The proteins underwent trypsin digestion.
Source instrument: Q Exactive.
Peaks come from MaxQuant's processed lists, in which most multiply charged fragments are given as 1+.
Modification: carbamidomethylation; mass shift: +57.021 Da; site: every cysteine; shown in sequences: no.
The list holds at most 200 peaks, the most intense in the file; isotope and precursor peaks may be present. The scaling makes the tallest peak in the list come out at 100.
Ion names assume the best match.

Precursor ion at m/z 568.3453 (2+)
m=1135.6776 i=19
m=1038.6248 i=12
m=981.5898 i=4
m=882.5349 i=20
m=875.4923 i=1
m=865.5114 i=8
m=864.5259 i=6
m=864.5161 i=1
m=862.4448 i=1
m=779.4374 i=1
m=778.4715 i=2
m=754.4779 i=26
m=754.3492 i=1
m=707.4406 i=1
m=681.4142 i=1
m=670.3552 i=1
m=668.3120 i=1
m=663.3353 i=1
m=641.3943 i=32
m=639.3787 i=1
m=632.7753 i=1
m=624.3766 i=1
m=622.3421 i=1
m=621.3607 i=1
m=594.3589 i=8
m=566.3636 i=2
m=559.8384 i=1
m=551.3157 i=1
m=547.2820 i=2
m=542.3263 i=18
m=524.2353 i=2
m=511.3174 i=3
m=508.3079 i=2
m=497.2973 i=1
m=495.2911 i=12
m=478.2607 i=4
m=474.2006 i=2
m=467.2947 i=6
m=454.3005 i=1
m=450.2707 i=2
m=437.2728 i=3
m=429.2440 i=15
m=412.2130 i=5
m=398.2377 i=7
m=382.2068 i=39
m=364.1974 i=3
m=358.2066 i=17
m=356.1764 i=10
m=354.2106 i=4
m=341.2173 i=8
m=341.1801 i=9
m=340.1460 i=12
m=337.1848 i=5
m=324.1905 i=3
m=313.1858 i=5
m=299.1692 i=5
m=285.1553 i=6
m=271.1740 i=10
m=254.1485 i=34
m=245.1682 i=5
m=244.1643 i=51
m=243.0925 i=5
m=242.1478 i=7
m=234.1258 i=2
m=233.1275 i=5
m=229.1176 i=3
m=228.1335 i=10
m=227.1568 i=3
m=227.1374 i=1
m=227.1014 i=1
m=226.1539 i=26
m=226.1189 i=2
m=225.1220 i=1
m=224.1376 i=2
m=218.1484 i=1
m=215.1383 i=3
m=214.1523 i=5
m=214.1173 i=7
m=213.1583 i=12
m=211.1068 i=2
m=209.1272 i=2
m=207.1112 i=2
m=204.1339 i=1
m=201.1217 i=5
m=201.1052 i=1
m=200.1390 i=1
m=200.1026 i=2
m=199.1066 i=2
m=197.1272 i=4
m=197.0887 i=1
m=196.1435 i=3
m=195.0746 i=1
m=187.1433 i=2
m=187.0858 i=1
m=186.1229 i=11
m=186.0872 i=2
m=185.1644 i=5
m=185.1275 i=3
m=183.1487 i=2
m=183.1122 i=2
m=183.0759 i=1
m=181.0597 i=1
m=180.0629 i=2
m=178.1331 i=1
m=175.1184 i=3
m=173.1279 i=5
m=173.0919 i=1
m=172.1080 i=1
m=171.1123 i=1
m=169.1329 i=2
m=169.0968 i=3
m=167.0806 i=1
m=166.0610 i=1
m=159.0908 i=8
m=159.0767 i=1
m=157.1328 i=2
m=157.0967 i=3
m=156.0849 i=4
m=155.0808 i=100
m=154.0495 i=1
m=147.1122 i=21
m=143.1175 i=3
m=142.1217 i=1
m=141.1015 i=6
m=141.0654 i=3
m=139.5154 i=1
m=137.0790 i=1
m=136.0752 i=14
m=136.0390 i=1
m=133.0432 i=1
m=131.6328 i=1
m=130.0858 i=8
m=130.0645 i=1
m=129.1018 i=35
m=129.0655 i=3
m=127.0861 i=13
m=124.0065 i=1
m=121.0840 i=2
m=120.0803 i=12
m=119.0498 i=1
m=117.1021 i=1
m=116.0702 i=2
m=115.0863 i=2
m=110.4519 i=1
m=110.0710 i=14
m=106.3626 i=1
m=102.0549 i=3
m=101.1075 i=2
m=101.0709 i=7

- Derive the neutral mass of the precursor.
  That works out to 1134.676 Da: (m/z − 1.00728) × 2.

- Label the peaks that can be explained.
  m/z 101.0709: immonium Q
m/z 101.1075: immonium K
m/z 127.0861: a2
m/z 129.1018: y1-H2O
m/z 130.0858: y1-NH3
m/z 147.1122: y1
m/z 155.0808: b2
m/z 156.0849: b2 isotope
m/z 157.0967: int GV
m/z 157.1328: int LA-CO
m/z 185.1275: int LA
m/z 185.1644: int IV-CO
m/z 186.0872: int AN
m/z 200.1390: int VQ-CO
m/z 213.1583: int IV
m/z 214.1523: int QI-CO
m/z 226.1539: a3
m/z 227.1374: y2-NH3
m/z 227.1568: a3 isotope
m/z 228.1335: int VQ
m/z 242.1478: int QI
m/z 244.1643: y2
m/z 245.1682: y2 isotope
m/z 254.1485: b3
m/z 285.1553: int GVQ
m/z 299.1692: int LAN
m/z 341.1801: y3-NH3
m/z 341.2173: int VQI
m/z 354.2106: a4
m/z 358.2066: y3
m/z 364.1974: b4-H2O
m/z 382.2068: b4
m/z 398.2377: int GVQI
m/z 412.2130: y4-NH3
m/z 429.2440: y4
m/z 454.3005: int QIVL
m/z 467.2947: a5
m/z 478.2607: b5-NH3
m/z 495.2911: b5
m/z 542.3263: y5
m/z 566.3636: a6
m/z 594.3589: b6
m/z 641.3943: y6
m/z 707.4406: b7
m/z 754.4779: y7
m/z 778.4715: b8
m/z 865.5114: y8-NH3
m/z 875.4923: b9-NH3
m/z 882.5349: y8
m/z 1038.6248: y10
m/z 1135.6776: prec

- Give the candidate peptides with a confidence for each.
  PGVQIVLANPK
Confidence in the match: 0.99